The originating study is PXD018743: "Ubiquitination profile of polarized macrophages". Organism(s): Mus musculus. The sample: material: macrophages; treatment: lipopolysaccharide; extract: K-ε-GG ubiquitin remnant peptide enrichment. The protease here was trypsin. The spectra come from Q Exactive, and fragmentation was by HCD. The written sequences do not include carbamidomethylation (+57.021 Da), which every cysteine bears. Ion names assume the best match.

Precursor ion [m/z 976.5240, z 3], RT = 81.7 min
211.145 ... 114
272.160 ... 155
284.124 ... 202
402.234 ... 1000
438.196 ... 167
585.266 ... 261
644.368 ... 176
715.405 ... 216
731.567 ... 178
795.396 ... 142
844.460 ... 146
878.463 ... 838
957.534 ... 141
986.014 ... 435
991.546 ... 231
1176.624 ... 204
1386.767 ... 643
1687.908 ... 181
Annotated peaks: y4+ at 402.234, y5+ at 644.368, y6+ at 715.405, y7+ at 878.463, y8+ at 991.546, y10+ at 1176.624, y12+ at 1386.767, y15+ at 1687.908, y18++ at 986.014, b3+ at 272.160, b8+ at 844.460, b9+ at 957.534, internal PI at 211.145, internal PGE at 284.124, internal PGEPG at 438.196, internal PGEPGF at 585.266
Interpretation: TLGITNFPIPGEPGFPLNAIYAK(+114.04)PASK, 90%
Elemental formula: C137H211N33O38; Calculated mass: 2926.5593 Da; Matched intensity: 94%; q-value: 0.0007; Protein match: Actin-related protein 2/3 complex subunit 3 (Arpc3, Q9JM76); Position in protein: 97-123; Observed mass: 2926.550 Da; Specificity: one end was not made by the enzyme